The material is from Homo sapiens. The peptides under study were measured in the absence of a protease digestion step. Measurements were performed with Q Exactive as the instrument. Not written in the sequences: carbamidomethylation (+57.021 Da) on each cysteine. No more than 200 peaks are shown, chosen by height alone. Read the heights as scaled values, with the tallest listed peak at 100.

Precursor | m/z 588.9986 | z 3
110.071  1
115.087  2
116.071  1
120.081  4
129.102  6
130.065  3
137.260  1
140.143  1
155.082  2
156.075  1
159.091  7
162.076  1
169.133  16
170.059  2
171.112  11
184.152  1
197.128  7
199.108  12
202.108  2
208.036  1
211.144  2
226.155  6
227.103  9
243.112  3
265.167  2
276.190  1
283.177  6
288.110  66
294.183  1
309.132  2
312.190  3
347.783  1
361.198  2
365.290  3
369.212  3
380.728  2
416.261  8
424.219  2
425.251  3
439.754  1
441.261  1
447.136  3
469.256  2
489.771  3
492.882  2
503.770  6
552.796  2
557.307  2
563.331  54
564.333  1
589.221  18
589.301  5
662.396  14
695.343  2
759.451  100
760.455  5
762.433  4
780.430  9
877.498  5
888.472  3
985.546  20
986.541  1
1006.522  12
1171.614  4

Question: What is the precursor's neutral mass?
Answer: By the relation M = (m/z − 1.00728) × 3, M is 1763.974 Da.

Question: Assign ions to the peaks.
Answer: 416.261 -> y(4) | 563.331 -> y(5) +F | 662.396 -> y(6) +V | 759.451 -> y(7) +P | 985.546 -> y(9) +PE | 1171.614 -> y(10) +W | 199.108 -> b(2) +TP | 312.190 -> b(3) +L | 369.212 -> b(4) +G | 780.430 -> b(7) +PKW | 877.498 -> b(8) +P | 1006.522 -> b(9) +E | 503.770 -> b(9)^2+ | 294.183 -> b(3)-H2O | 762.433 -> b(7)-H2O | 171.112 -> a(2) | 155.082 -> internal GP | 169.133 -> internal PV-CO | 197.128 -> internal PV | 211.144 -> internal PL | 226.155 -> internal PK | 227.103 -> internal PE | 283.177 -> internal GPK | 361.198 -> internal FGR | 469.256 -> internal GPKW | 120.081 -> imm(F) | 159.091 -> imm(W) | 564.333 -> y(5) isotope | 760.455 -> y(7) isotope | 986.541 -> y(9) isotope

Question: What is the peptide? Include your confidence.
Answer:
#1 TPLGPKWPEPVFGRLA | secure

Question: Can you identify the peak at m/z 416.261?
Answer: m/z 416.261 is labelled y(4), which refers to the last 4 residues (GRLA), charge 1+.

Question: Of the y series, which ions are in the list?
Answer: y4, y5, y6, y7, y9 and y10.

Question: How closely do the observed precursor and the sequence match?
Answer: The m/z should be 588.9980 in theory, so the error is +1.0 ppm.

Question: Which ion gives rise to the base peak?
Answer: At m/z 759.451 the ion is y(7), which denotes the last 7 residues (PVFGRLA), charge 1+.